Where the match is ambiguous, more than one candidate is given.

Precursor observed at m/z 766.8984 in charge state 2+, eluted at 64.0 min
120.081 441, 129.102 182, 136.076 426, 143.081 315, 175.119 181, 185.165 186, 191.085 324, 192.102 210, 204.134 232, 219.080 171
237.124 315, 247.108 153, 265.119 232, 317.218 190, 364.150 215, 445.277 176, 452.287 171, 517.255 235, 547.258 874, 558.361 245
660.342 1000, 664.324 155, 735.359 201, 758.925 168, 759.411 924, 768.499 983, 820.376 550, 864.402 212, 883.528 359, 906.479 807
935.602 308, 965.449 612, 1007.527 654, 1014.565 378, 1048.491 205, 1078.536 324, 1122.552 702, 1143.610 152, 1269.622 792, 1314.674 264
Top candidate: VLNQLTEAFPNMR
Chance of being right: 99%
Lower-ranked matches: -
PTMs: none
Molecular formula: C67H109N19O20S
Precursor mass error: +0.4 ppm
Observed mass: 1531.782 Da
Order taken from the database: V1-Q4, P10-M12
Fragment ions:
965.449 y8
120.081 immonium F
1078.536 y9
517.255 y4
864.402 y7
735.359 y6
185.165 a2
175.119 y1
664.324 y5
Likely co-fragmented peptide: SMGNEMDPILQIGK, charge 2, m/z 766.88; its peaks: y2 204.134, b2 219.080, y3 317.218, y4 445.277, y5 558.361, y7 768.499, y8 883.528, y9 1014.565, y10 1143.610, y12 1314.674

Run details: Cleaved with trypsin. Acquisition instrument: Orbitrap Exploris 480.